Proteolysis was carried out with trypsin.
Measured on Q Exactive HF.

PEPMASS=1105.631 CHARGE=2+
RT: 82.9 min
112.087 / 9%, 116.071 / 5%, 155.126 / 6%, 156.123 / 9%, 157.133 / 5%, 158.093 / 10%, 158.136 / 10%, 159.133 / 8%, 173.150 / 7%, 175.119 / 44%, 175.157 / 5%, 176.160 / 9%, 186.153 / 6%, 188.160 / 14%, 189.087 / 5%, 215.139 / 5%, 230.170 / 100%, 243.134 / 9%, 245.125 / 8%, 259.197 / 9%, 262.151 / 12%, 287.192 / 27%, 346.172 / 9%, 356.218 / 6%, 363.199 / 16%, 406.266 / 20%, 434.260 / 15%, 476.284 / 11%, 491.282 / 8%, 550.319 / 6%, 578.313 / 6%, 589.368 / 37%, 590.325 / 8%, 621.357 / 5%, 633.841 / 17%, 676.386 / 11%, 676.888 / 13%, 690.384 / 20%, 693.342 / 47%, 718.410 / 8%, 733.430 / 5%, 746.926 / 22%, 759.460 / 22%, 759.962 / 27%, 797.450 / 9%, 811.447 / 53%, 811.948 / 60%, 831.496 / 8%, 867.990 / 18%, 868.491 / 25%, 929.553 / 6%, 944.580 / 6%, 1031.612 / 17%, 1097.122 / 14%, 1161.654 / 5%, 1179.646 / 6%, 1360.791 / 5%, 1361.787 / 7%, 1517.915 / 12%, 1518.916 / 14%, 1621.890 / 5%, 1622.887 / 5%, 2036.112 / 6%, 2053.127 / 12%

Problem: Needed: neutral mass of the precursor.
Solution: 2209.247 Da, which is the difference m/z − 1.00728 multiplied by 2.

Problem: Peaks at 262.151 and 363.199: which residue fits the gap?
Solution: That is a gap of 101.048, so it matches threonine (T) (residue mass 101.048).

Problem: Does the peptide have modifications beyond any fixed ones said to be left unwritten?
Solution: Yes. To report: a TMT 6/10/11-plex tag on the N-terminus and a TMT 6/10/11-plex tag on K6.

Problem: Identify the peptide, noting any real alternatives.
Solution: [TMT6plex]-GFGSDK[TMT6plex]ESILELITSR
Estimated probability: 0.99
Close rivals: none

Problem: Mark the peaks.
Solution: 175.12 [y1+ +R]; 262.15 [y2+ +S]; 363.20 [y3+ +T]; 476.28 [y4+ +I]; 589.37 [y5+ +L]; 718.41 [y6+ +E]; 831.50 [y7+ +L]; 944.58 [y8+ +I]; 1031.61 [y9+ +S]; 1517.92 [y11+ +K[TMT6plex]E]; 759.46 [y11++]; 287.19 [b1+ +[TMT6plex]-G]; 434.26 [b2+ +F]; 491.28 [b3+ +G]; 578.31 [b4+ +S]; 693.34 [b5+ +D]; 1179.65 [b7+ +K[TMT6plex]E]; 633.84 [b8++ +S]; 690.38 [b9++ +I]; 746.93 [b10++ +L]; 1621.89 [b11+ +E]; 811.45 [b11++]; 867.99 [b12++ +L]; 158.09 [y1-NH3+]; 245.13 [y2-NH3+]; 346.17 [y3-NH3+]; 259.20 [a1+]; 406.27 [a2+]; 550.32 [a4+]; 1097.12 [prec-NH3++]; 189.09 [internal TS]; 215.14 [internal IT]; 243.13 [internal LE]; 356.22 [internal ILE]; 112.09 [R-NH3 immonium]; 230.17 [intact tag]; 759.96 [y11++ 13C]; 811.95 [b11++ 13C]; 868.49 [b12++ 13C]; 1518.92 [y11+ 13C]; 1622.89 [b11+ 13C]

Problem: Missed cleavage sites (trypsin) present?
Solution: Yes; the enzyme missed 1, after K6.